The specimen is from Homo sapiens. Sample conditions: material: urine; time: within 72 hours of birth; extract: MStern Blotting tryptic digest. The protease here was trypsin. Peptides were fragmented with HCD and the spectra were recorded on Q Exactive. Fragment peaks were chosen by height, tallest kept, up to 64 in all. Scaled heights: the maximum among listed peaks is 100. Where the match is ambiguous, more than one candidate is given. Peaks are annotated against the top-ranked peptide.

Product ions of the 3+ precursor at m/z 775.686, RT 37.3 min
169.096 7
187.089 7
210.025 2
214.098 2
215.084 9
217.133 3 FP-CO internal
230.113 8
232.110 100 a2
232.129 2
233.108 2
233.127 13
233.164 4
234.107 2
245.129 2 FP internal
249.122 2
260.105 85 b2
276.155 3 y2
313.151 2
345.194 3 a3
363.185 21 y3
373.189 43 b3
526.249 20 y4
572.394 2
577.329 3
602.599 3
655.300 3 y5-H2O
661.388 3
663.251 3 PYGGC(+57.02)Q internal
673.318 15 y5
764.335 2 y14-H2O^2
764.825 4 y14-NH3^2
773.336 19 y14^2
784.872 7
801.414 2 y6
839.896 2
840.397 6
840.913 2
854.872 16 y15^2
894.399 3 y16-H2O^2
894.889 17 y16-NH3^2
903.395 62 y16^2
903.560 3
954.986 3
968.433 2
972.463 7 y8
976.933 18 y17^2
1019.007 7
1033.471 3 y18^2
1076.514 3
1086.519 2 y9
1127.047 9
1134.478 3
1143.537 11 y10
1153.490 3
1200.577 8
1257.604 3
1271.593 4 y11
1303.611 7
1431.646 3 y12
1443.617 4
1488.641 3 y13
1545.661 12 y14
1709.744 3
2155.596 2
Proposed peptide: C(+57.02)VLFPYGGC(+57.02)QGNGNKFYSEK
Match probability: 99%
Next best: none close
PTMs: carbamidomethylation on C1 and carbamidomethylation on C9; Molecular formula: C103H149N27O31S2; Intensity explained: 76%; Bond coverage: 16 of 19; From protein: Protein AMBP (AMBP, P02760); Species: Homo sapiens; Measured neutral mass: 2324.036 Da; Order not fixed by the main ion series: C1-V2, G13-N14, E19-K20